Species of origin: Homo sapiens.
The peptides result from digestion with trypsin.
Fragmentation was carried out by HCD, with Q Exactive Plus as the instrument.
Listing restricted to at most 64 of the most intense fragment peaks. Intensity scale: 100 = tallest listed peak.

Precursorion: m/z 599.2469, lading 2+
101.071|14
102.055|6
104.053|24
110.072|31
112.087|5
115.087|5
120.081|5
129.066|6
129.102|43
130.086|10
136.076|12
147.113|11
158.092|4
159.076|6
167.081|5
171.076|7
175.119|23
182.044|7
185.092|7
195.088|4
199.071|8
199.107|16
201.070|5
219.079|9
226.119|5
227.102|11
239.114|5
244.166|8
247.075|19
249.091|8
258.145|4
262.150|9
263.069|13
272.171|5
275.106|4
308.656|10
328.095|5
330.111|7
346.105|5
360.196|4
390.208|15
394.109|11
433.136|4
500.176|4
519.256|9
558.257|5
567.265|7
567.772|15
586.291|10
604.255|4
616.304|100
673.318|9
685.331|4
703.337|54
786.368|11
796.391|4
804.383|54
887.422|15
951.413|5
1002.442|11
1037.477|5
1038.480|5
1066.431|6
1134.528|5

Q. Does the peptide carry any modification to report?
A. Yes. Modification list: oxidation on M3.

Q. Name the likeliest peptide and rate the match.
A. MDM(ox)TSPEQSR (0.95)

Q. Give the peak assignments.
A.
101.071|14 [immonium Q]
102.055|6 [immonium E]
104.053|24 [immonium M]
110.072|31 [?]
112.087|5 [immonium R-NH3]
115.087|5 [?]
120.081|5 [?]
129.066|6 [?]
129.102|43 [?]
130.086|10 [?]
136.076|12 [?]
147.113|11 [?]
158.092|4 [y1-NH3]
159.076|6 [?]
167.081|5 [internal-SP-H2O]
171.076|7 [?]
175.119|23 [y1]
182.044|7 [?]
185.092|7 [internal-SP]
195.088|4 [?]
199.071|8 [?]
199.107|16 [internal-PE-CO]
201.070|5 [?]
219.079|9 [a2]
226.119|5 [?]
227.102|11 [internal-PE]
239.114|5 [?]
244.166|8 [?]
247.075|19 [b2]
249.091|8 [internal-M(ox)T]
258.145|4 [?]
262.150|9 [y2]
263.069|13 [internal-DM(ox)]
272.171|5 [?]
275.106|4 [?]
308.656|10 [y5++]
328.095|5 [?]
330.111|7 [b3-CH4SO]
346.105|5 [?]
360.196|4 [?]
390.208|15 [y3]
394.109|11 [b3]
433.136|4 [?]
500.176|4 [?]
519.256|9 [y4]
558.257|5 [?]
567.265|7 [?]
567.772|15 [?]
586.291|10 [?]
604.255|4 [?]
616.304|100 [y5]
673.318|9 [?]
685.331|4 [y6-H2O]
703.337|54 [y6]
786.368|11 [y7-H2O]
796.391|4 [?]
804.383|54 [y7]
887.422|15 [y8-CH4SO]
951.413|5 [y8]
1002.442|11 [y9-CH4SO]
1037.477|5 [?]
1038.480|5 [?]
1066.431|6 [?]
1134.528|5 [?]

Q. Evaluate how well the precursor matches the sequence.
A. Theoretical m/z = 599.2474, thus error = -0.8 ppm.